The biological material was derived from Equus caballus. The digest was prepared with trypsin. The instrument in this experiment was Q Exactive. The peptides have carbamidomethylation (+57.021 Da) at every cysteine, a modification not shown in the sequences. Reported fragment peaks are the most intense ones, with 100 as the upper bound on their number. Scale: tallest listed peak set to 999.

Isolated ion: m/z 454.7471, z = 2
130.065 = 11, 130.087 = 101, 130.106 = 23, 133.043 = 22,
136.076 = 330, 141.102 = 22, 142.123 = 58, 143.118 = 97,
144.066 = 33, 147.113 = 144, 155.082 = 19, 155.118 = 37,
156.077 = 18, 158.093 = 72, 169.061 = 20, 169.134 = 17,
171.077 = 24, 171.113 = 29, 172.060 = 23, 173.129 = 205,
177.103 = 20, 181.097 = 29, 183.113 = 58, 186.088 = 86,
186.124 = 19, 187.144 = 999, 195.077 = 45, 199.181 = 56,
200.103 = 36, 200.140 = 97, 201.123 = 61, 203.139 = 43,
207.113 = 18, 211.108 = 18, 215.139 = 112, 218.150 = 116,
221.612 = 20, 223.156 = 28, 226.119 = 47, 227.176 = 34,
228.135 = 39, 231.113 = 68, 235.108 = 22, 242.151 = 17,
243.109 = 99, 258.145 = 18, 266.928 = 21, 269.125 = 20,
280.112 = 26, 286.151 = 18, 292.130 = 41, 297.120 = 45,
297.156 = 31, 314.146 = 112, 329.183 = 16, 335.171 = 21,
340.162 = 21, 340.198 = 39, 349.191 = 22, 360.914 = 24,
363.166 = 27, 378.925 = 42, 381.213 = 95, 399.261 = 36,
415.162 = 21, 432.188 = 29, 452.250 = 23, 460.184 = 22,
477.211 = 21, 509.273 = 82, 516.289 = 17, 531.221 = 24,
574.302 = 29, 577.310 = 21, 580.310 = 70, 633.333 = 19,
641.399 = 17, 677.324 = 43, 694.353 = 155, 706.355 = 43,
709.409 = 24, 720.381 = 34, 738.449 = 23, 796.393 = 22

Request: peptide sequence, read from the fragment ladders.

The neutral mass is 907.480 Da for the 2+ precursor at m/z 454.7471.

y-ion series, C-terminus onward, starting at 19.018 (water plus a proton):
y1 147.113: +128.095 = K
y2 218.150: +71.037 = A
y3 381.213: +163.063 = Y
y4 452.250: +71.037 = A
y5 509.273: +57.023 = G
y6 580.310: +71.037 = A
y7 694.353: +114.043 = N
Remaining mass between the last y ion and MH+: 214.13 = a gap, perhaps L/I + T

b ladder (N-terminus first), start = proton (1.007):
b2 215.139: +214.132 = a gap, perhaps L/I + T
b3 329.183: +114.044 = N

Combined: [214.132 Da]NAGAYAK. These steps give only the mass of each gap.

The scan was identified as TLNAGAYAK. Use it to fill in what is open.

214.132 = TL (calculated 214.132)
The peptide's calculated mass is 907.476 Da.

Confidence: 99%
Annotation: 187.144 (a2) | 136.076 (Y immonium) | 694.353 (y7) | 147.113 (y1) | 218.150 (y2) | 314.146 (internal NAGA) | 215.139 (b2) | 130.087 (y1-NH3) | 243.109 (internal NAG) | 200.140 (y2-H2O) | 381.213 (y3) | 186.088 (internal NA) | 509.273 (y5) | 158.093 (internal NA-CO) | 580.310 (y6) | 201.123 (y2-NH3) | 677.324 (y7-NH3) | 292.130 (internal GAY) | 228.135 (internal LN) | 200.103 (internal AGA) | 363.166 (internal AGAY) | 452.250 (y4) | 235.108 (internal AY) | 207.113 (internal AY-CO) | 329.183 (b3)